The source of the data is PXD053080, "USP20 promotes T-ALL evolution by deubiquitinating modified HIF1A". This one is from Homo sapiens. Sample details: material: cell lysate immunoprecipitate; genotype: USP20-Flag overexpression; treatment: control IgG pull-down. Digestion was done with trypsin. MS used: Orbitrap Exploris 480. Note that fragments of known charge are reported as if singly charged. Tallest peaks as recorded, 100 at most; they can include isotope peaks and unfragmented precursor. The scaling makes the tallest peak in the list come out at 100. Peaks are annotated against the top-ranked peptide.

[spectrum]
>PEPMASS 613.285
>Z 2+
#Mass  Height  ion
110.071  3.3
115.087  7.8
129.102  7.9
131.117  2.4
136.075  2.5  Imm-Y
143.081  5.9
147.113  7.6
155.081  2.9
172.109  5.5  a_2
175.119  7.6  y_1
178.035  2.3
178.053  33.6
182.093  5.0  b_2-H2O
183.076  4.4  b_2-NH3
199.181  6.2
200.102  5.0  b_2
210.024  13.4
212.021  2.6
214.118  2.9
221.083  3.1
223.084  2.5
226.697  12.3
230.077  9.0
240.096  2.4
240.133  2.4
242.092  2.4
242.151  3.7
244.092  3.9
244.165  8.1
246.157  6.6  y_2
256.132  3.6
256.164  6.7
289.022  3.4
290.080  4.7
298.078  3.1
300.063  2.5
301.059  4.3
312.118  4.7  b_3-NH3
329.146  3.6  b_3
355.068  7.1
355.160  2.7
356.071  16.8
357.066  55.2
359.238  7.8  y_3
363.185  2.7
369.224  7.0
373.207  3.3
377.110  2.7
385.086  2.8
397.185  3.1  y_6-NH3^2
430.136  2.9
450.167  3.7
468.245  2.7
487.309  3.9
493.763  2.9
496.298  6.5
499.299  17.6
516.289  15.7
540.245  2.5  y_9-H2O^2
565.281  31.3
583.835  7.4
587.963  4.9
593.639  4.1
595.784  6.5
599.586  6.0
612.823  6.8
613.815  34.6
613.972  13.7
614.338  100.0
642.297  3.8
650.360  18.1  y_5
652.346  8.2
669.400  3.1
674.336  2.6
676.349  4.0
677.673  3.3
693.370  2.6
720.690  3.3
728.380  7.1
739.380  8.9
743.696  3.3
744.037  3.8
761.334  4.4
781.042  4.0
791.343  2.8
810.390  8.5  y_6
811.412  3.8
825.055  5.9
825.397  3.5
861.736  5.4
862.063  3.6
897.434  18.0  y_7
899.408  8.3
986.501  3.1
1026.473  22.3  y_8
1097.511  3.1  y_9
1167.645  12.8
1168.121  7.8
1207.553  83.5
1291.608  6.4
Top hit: QAESC[+57.0215]YQLAR (prob. 0.99)
Modifications: carbamidomethylation on C5
Chemical formula: C50H80N16O18S
Bonds covered: 8 of 9
Protein: RNA polymerase-associated protein CTR9 homolog (CTR9, Q6PD62)
Residues: 305-314
Organism: Homo sapiens
Peptide ends: one end was not made by the enzyme